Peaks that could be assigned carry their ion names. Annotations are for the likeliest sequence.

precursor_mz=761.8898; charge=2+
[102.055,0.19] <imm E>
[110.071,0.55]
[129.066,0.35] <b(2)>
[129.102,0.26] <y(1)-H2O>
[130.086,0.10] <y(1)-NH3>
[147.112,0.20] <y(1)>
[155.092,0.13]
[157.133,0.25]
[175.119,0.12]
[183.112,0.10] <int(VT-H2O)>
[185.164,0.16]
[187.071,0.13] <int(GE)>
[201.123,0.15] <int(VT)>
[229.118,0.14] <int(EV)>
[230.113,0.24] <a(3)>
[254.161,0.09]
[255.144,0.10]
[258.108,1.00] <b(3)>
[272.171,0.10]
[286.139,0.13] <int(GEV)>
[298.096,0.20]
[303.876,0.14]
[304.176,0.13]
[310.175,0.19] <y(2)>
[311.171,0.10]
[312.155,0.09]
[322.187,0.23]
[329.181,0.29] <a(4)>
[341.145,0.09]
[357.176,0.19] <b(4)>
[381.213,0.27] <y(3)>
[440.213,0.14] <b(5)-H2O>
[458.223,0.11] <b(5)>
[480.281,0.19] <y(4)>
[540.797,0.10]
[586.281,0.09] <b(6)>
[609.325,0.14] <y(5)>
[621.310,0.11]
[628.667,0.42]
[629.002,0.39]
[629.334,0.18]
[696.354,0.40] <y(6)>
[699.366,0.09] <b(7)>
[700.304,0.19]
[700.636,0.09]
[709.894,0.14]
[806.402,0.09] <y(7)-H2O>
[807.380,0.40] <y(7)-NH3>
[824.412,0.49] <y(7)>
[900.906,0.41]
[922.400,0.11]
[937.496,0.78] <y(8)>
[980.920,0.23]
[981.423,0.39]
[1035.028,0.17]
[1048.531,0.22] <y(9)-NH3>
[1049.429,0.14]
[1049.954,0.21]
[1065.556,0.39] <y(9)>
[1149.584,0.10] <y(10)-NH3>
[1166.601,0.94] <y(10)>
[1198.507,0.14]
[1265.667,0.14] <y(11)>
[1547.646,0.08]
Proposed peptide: AGEVTQLQSEVAYK, 99%
PTMs: none
Elemental formula: C66H107N17O24
Calculated monoisotopic mass: 1521.7675 Da
Precursor mass error: -1.6 ppm
Matched intensity: 59%
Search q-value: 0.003
Organism: Homo sapiens
Neutral mass: 1521.765 Da

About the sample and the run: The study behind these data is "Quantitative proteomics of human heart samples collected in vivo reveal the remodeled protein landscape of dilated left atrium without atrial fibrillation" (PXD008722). Taxon: Homo sapiens. Experimental condition: material: right atrium biopsy; clinical group: mitral valve regurgitation; fraction: 11. The digest was prepared with trypsin. Setup: Q Exactive, HCD.